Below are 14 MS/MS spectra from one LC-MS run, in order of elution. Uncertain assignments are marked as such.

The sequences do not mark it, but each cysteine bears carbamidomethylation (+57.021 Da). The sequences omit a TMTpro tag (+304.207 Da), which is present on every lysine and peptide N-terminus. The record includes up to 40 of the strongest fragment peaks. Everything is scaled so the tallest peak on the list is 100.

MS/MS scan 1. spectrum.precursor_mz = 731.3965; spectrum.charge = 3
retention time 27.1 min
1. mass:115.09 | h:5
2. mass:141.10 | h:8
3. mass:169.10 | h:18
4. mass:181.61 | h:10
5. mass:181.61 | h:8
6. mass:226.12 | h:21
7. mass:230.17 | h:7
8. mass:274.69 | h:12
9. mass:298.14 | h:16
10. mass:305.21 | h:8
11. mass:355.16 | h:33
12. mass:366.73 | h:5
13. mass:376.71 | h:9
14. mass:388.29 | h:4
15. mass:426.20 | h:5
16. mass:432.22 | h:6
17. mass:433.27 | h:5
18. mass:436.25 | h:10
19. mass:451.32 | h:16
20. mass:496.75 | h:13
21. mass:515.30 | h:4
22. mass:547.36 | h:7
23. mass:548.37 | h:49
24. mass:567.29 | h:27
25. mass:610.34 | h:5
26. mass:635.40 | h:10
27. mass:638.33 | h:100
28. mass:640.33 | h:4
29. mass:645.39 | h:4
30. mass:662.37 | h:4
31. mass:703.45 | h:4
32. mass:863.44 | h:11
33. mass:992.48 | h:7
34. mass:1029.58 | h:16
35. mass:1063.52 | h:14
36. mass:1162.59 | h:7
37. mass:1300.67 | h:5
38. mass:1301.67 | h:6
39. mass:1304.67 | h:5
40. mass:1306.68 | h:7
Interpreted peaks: 141.10 int. AP-28, 169.10 int. AP, 226.12 int. PQ, 274.69 y2(2+), 298.14 int. PAE, 305.21 intact tag, 355.16 int. PQE, 366.73 y4(2+), 426.20 int. APQE, 436.25 b1, 451.32 y1, 515.30 y7(2+), 548.37 y2, 567.29 b2, 610.34 a3, 635.40 y3, 638.33 b3, 863.44 b5, 992.48 b6, 1029.58 y7, 1063.52 b7, 1162.59 b8
Top hit: MMAPQEAVPAEPSPK as its M+1 isotope
Match probability: 99%

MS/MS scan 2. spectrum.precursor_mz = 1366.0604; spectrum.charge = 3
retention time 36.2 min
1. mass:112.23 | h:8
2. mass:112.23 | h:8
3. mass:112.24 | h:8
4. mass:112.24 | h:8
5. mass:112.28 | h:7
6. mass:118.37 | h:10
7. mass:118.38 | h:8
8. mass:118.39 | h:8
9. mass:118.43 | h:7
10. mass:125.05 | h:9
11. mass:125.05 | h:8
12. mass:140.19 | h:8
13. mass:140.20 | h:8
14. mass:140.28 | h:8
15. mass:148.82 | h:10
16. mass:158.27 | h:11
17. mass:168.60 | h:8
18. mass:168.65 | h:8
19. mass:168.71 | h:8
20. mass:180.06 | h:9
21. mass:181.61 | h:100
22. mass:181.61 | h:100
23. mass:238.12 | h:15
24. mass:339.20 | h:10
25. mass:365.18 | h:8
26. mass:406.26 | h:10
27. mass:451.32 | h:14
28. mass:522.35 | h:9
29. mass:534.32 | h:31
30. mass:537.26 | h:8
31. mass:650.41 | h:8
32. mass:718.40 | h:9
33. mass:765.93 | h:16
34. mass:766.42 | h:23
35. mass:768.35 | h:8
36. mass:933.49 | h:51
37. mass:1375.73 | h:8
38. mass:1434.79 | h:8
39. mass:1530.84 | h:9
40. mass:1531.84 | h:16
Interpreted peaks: 339.20 int. QPL, 406.26 b1, 451.32 y1, 522.35 y2, 534.32 b2, 650.41 y3, 718.40 b4, 765.93 y11(2+), 766.42 y11(2+)+i, 933.49 b6, 1530.84 y11, 1531.84 y11+i
Top hit: TQPSSQPLQSGQVLPSATPTPSAPPTSQQELQAK as its M+1 isotope
Match probability: 30%
Other contenders: TQPSSQPLQSGQ[Deamidated]VLPSATPTPSAPPTSQQELQAK - 5%; TQPSSQPLQ[Deamidated]SGQVLPSATPTPSAPPTSQQELQAK - 5%; TQPSSQPLQSGQVLPSATPTPSAPPTSQQ[Deamidated]ELQAK - 5%

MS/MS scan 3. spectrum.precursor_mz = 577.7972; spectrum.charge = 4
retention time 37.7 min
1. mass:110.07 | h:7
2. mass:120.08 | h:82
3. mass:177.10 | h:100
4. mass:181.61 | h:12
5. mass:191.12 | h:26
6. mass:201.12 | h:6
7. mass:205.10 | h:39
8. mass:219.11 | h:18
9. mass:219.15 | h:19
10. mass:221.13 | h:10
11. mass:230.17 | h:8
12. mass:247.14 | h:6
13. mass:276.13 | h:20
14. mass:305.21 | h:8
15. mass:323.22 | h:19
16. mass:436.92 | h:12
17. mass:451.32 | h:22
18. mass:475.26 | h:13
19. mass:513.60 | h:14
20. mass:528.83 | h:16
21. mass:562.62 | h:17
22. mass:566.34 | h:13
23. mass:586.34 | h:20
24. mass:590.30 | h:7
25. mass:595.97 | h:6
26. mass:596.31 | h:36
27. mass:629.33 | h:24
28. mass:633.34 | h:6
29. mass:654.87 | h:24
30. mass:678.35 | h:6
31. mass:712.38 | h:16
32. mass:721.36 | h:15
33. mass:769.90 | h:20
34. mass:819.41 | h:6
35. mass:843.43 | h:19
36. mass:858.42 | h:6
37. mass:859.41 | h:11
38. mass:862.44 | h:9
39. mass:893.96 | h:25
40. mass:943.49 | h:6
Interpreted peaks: 305.21 intact tag, 633.34 b3, 819.41 b5, 862.44 y7, 943.49 y8-18
Top hit: EQAGEAEGAQAVTQLMVDR as its M+1 isotope
Match probability: 35%

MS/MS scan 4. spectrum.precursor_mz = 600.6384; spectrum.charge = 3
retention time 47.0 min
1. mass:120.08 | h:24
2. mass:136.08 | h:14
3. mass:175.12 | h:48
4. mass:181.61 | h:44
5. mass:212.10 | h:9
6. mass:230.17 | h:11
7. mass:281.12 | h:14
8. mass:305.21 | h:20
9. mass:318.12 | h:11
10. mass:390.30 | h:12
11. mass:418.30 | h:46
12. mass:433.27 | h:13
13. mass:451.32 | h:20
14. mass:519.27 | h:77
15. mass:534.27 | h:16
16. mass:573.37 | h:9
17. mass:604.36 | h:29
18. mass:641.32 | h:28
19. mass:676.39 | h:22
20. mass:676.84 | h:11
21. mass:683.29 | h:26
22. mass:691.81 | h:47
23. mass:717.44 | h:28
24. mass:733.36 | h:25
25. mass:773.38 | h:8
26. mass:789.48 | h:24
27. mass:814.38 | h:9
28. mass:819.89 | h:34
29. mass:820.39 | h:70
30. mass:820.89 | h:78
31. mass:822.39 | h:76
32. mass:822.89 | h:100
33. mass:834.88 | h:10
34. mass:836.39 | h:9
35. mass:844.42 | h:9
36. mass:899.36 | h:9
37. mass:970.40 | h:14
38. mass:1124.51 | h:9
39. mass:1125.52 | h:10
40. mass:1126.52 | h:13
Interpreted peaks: 120.08 immonium F, 175.12 y1, 305.21 intact tag, 318.12 y2-17, 390.30 a1, 418.30 b1, 519.27 y4, 683.29 y12-17(2+), 691.81 y12(2+), 733.36 y6
Top hit: LPPGFNDVDALCR with a sodium ion in place of a proton (+21.982 Da); the site is not settled
Match probability: 40%

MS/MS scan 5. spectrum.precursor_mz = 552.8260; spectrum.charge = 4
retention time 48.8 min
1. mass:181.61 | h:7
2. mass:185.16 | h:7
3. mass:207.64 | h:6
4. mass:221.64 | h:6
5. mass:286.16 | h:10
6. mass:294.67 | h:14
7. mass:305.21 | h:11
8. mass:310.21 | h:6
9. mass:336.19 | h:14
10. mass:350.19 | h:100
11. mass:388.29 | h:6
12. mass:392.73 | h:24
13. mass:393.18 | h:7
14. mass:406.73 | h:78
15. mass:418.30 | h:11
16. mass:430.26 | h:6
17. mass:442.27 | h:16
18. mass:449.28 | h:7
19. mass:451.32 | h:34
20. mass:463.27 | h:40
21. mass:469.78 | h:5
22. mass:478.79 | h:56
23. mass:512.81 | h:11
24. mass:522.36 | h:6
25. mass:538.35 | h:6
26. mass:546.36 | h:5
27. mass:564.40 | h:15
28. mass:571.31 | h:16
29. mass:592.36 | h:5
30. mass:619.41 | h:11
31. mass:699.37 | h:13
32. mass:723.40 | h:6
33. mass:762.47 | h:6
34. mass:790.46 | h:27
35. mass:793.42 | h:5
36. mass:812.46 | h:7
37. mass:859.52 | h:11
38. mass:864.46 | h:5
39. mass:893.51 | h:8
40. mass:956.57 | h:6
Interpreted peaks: 221.64 b1(2+), 286.16 b2(2+), 305.21 intact tag, 350.19 b3(2+), 393.18 int. DPPT[Dehydrated], 406.73 b4(2+), 430.26 y5(2+), 442.27 b1, 451.32 y1, 463.27 b5(2+), 469.78 y6-18(2+), 478.79 y6(2+), 512.81 b6(2+), 564.40 y2, 571.31 b2, 699.37 b3, 762.47 y4, 812.46 b4, 859.52 y5, 956.57 y6
Top hit: HEQILVLDPPT[Dehydrated]DLK
Match probability: 65%
Other contenders: HEQILVLDPPTD[Dehydrated]LK - 25%

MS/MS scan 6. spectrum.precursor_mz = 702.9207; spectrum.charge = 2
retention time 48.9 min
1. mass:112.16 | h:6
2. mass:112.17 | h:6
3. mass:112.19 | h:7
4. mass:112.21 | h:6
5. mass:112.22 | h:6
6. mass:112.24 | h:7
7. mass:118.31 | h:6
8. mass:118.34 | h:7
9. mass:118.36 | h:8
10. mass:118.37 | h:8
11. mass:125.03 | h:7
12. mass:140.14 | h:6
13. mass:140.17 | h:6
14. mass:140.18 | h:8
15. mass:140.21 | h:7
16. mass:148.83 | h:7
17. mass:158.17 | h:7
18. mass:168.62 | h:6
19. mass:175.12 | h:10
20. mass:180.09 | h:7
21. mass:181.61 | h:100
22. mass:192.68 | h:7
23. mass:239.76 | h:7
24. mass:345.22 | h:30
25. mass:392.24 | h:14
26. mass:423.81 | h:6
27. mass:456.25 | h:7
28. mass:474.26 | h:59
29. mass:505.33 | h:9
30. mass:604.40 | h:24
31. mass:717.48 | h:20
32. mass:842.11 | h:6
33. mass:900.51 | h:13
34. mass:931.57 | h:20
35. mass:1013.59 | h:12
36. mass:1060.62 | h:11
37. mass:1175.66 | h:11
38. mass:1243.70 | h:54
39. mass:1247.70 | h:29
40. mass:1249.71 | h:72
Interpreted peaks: 175.12 y1, 345.22 y3, 392.24 b1, 456.25 y4-18, 474.26 y4, 505.33 b2, 604.40 b3, 717.48 b4, 900.51 y8, 931.57 b6, 1013.59 y9, 1060.62 b7
Top hit: SLVLVDELGR
Match probability: 99%

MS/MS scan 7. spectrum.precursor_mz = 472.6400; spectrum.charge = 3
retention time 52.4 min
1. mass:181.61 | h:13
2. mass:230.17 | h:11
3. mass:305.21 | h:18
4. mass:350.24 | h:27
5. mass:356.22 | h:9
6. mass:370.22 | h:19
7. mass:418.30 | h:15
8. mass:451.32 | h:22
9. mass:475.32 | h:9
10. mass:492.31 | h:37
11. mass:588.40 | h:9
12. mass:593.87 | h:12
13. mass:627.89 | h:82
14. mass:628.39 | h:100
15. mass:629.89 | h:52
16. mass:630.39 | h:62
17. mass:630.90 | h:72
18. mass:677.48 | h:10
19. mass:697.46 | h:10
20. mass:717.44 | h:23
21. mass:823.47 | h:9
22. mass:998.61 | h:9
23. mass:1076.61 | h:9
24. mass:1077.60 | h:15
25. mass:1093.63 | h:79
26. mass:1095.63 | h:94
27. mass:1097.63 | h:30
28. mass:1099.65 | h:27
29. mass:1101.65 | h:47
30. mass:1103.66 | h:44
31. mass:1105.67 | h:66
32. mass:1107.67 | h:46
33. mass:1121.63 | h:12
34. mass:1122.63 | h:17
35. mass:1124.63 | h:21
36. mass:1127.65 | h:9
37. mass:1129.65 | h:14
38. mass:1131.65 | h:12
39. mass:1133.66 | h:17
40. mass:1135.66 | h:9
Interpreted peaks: 305.21 intact tag, 418.30 b1, 451.32 y1, 475.32 b2, 588.40 b3, 677.48 y3, 998.61 y6
Top hit: IGIEIIK with a sodium ion in place of a proton (+21.982 Da); the site is not settled
Match probability: 40%

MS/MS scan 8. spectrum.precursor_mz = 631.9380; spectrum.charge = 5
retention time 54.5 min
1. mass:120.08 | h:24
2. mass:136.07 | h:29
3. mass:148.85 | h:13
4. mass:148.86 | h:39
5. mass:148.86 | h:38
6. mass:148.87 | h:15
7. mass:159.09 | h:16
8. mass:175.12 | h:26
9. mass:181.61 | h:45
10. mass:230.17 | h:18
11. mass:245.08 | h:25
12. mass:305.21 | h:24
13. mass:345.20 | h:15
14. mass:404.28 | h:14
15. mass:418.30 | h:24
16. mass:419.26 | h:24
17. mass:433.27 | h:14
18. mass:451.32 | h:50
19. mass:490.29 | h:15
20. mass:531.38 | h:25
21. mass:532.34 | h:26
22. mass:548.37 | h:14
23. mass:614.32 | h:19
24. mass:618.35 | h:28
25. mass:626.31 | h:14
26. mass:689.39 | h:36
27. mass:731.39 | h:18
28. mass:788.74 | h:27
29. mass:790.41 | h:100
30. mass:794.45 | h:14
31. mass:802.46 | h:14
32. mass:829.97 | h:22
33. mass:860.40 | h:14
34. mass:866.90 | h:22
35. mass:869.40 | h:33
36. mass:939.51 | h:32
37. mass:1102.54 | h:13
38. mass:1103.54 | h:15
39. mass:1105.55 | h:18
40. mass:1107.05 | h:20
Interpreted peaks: 136.07 immonium Y, 175.12 y1, 305.21 intact tag, 419.26 b1, 490.29 b2, 618.35 b3, 689.39 b4, 802.46 b5
Top hit: NAQAIEDMVGYAQETQHEKILR as its M+3 isotope
Match probability: 80%
Other contenders: NAQAIEDMVGYAQETQ[Deamidated]HEKILR as its M+2 isotope - 5%; NAQAIEDMVGYAQ[Deamidated]ETQHEKILR as its M+2 isotope - 5%

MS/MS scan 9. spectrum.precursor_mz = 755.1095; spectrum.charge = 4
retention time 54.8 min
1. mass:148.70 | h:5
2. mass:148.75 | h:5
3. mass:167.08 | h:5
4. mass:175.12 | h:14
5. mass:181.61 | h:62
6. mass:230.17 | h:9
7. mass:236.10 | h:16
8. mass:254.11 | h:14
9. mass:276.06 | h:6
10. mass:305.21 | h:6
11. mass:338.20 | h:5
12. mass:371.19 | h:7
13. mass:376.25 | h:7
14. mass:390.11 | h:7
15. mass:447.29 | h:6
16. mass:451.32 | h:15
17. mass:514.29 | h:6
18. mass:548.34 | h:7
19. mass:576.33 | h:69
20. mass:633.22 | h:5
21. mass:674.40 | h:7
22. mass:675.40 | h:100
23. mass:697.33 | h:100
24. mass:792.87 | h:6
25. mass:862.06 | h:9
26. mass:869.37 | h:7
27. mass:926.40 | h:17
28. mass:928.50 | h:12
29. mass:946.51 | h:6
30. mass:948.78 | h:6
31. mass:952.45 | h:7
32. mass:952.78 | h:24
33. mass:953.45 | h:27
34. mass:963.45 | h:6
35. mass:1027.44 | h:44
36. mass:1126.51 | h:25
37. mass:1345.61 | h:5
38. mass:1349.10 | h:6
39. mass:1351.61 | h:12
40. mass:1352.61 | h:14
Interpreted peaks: 175.12 y1, 276.06 int. DC, 305.21 intact tag, 371.19 int. VPSS, 376.25 b1, 390.11 int. CDN, 447.29 b2, 548.34 a3, 576.33 b3, 675.40 b4, 697.33 y5, 869.37 y7, 926.40 y8, 928.50 b7-18, 946.51 b7, 1027.44 y9, 1126.51 y10
Top hit: AAEVPSSVIEDCDNVVTGGDPFYDR as its M+1 isotope
Match probability: 90%

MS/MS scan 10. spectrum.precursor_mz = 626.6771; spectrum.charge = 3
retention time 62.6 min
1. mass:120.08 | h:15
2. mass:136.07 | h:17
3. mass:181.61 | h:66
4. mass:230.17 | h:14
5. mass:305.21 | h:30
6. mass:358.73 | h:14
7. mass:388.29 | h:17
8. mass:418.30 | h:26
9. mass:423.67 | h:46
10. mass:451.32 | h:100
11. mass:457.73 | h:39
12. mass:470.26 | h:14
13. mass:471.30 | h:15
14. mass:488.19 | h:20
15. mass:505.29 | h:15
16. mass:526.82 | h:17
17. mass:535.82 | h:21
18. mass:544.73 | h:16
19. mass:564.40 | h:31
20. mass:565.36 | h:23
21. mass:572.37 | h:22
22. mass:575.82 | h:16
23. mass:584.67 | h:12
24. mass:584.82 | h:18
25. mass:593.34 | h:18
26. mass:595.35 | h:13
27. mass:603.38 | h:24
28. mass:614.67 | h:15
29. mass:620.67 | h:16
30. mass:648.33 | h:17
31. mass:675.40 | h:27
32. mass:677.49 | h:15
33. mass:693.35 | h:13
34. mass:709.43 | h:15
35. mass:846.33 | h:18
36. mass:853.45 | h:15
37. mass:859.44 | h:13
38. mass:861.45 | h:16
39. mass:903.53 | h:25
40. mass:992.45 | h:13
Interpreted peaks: 305.21 intact tag, 418.30 b1, 451.32 y1, 564.40 y2, 584.82 y7-17(2+), 593.34 y7(2+), 620.67 precursor-18(3+), 677.49 y3, 693.35 b3, 846.33 b4
Top hit: ICDDELILIK plus a calcium ion in place of two protons (+37.947 Da), site not determined
Match probability: 90%

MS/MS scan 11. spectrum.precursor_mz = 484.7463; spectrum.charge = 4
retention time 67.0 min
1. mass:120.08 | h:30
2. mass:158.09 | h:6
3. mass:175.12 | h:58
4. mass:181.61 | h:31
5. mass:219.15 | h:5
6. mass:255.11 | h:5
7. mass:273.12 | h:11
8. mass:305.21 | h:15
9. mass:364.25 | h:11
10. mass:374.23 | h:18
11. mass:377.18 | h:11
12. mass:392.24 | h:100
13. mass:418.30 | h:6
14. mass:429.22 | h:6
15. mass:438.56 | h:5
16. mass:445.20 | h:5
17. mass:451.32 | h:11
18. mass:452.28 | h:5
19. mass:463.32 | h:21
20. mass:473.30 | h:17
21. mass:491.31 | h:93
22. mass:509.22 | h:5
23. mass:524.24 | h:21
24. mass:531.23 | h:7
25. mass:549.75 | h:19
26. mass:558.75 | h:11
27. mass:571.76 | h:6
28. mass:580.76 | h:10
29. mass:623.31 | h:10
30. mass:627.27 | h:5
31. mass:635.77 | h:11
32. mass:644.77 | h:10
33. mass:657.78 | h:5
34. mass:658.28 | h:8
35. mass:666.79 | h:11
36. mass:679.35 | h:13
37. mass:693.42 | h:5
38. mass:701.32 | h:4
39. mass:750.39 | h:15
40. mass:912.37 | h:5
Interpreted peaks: 120.08 immonium F, 158.09 y1-17, 175.12 y1, 273.12 y2-17, 305.21 intact tag, 364.25 a1, 377.18 y3, 392.24 b1, 463.32 a2, 473.30 b2-18, 491.31 b2, 524.24 y4, 531.23 y9(2+), 571.76 y10-18(2+), 580.76 y10(2+), 623.31 y5, 657.78 y12-18(2+), 666.79 y12(2+)
Top hit: SVLGDVGITEVFSDR plus a calcium ion in place of two protons (+37.947 Da), site not determined
Match probability: 90%

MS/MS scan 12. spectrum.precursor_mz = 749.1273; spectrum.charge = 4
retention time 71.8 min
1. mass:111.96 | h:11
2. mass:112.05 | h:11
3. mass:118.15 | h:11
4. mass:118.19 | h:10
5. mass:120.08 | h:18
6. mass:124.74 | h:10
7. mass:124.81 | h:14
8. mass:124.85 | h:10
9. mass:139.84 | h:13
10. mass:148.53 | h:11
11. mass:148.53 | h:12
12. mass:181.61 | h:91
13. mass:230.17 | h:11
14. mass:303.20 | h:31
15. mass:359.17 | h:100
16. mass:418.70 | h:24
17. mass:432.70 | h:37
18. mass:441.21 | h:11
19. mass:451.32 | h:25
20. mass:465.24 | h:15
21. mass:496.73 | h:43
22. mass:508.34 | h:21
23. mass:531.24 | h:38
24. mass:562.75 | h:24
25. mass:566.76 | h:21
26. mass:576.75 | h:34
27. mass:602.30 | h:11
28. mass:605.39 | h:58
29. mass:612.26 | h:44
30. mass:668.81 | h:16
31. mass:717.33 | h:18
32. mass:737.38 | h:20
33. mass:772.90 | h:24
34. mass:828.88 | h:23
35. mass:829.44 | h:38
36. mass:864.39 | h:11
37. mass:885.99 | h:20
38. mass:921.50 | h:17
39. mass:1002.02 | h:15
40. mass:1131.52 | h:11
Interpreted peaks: 120.08 immonium F, 303.20 y3(2+), 359.17 b3(2+), 432.70 b4(2+), 451.32 y1, 465.24 b1, 496.73 b5(2+), 508.34 y2, 576.75 b6(2+), 602.30 b2, 605.39 y3, 612.26 b7(2+), 668.81 b8(2+), 717.33 b3, 737.38 y11(2+), 772.90 y12(2+), 829.44 y13(2+), 864.39 b4, 885.99 y14(2+), 921.50 y15(2+)
Top hit: CHDFQCALLANLFASEGQPGK with a sodium ion in place of a proton (+21.982 Da); the site is not settled
Match probability: 90%

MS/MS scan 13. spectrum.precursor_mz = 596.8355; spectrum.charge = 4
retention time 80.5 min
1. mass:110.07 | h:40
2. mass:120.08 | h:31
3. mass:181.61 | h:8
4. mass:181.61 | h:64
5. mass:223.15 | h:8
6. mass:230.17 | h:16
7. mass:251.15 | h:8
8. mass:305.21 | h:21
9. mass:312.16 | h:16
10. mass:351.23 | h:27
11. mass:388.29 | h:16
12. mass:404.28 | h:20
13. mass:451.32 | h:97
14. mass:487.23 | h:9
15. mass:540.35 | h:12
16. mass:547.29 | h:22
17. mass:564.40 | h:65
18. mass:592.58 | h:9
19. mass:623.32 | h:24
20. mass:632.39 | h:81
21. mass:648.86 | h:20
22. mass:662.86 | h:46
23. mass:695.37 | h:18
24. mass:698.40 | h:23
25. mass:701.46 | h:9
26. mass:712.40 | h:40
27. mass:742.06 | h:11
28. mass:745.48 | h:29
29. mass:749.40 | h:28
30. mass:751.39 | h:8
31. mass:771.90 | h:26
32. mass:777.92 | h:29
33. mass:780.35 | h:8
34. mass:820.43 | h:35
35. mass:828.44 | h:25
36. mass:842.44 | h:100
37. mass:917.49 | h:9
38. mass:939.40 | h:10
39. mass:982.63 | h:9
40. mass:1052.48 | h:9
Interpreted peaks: no assignments
Top hit: unknown

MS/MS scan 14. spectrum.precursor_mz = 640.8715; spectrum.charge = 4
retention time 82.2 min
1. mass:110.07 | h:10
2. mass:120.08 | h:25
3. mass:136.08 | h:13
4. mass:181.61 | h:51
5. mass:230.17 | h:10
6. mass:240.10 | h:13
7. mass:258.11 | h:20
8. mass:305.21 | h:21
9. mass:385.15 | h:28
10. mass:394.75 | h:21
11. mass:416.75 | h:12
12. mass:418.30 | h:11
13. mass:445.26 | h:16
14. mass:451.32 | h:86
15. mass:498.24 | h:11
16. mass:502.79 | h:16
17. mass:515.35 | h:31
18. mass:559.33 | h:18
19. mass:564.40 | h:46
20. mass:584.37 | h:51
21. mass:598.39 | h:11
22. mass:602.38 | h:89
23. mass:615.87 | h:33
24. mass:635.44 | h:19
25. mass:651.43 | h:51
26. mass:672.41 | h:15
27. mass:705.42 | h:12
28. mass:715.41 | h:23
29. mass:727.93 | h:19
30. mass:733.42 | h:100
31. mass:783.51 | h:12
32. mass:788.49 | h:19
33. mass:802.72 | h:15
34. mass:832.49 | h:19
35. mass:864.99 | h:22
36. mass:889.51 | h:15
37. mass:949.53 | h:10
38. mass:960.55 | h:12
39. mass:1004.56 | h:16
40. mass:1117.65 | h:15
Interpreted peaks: 110.07 immonium H, 240.10 int. EQ-18, 258.11 int. EQ, 305.21 intact tag, 394.75 y4(2+), 451.32 y1, 502.79 y6(2+), 515.35 b2, 559.33 y7(2+), 564.40 y2, 584.37 b3-18, 602.38 b3, 615.87 y8(2+), 651.43 y3, 672.41 y9(2+), 705.42 a4, 715.41 b4-18, 727.93 y10-17(2+), 733.42 b4, 788.49 y4, 832.49 b5, 864.99 y13(2+), 889.51 b6, 960.55 b7, 1004.56 y6, 1117.65 y7
Top hit: PISMVGAEQLLLDTHSLK
Match probability: 90%
Other contenders: IPSMVGAEQLLLDTHSLK - 10%

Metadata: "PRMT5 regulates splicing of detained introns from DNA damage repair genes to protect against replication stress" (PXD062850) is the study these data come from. The sample was taken from Homo sapiens. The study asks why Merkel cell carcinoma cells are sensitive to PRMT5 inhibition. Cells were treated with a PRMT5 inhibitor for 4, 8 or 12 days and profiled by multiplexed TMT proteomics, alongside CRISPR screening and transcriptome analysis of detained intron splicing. Digestion protease: trypsin. Precursors were fragmented using HCD; instrument: Orbitrap Eclipse.